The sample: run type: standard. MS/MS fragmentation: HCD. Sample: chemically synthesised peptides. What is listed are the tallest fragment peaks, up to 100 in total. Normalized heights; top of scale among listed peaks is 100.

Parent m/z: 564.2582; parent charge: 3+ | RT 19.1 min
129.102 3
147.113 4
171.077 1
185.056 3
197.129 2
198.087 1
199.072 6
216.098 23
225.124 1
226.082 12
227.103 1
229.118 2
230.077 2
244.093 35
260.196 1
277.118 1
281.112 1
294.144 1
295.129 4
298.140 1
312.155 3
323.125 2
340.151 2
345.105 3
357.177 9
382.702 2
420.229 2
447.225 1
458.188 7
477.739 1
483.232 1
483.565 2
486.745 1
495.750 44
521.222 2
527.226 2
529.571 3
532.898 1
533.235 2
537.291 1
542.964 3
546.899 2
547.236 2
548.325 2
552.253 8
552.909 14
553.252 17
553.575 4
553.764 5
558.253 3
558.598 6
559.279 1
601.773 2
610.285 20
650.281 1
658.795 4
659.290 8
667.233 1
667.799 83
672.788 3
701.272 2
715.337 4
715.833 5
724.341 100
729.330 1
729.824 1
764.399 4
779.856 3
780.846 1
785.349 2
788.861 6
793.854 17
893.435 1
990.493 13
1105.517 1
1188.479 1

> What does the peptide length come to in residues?
14 residues in total.

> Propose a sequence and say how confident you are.
  NEIDNDPESEKC[Carbamidomethyl]IK, 0.99

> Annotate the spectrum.
y1-H2O = 129.10; y1 = 147.11; a2 = 216.10; b2-H2O = 226.08; internal PE = 227.10; internal ID = 229.12; internal DN = 230.08; b2 = 244.09; y2 = 260.20; b3-NH3 = 340.15; internal DND = 345.11; b3 = 357.18; y6²⁺ = 382.70; y3 = 420.23; y7²⁺ = 447.23; internal IDND = 458.19; y12³⁺ = 483.23; y12³⁺ isotope = 483.57; y8-H2O²⁺ = 486.75; y8²⁺ = 495.75; y4 = 548.33; p-H2O³⁺ = 558.25; y10-NH3²⁺ = 601.77; y10²⁺ = 610.29; y11-H2O²⁺ = 658.80; y11-NH3²⁺ = 659.29; y11²⁺ = 667.80; b6 = 701.27; y12-H2O²⁺ = 715.34; y12-NH3²⁺ = 715.83; y12²⁺ = 724.34; y6 = 764.40; y13-H2O²⁺ = 779.86; y13²⁺ = 788.86; y7 = 893.44; y8 = 990.49; y9 = 1105.52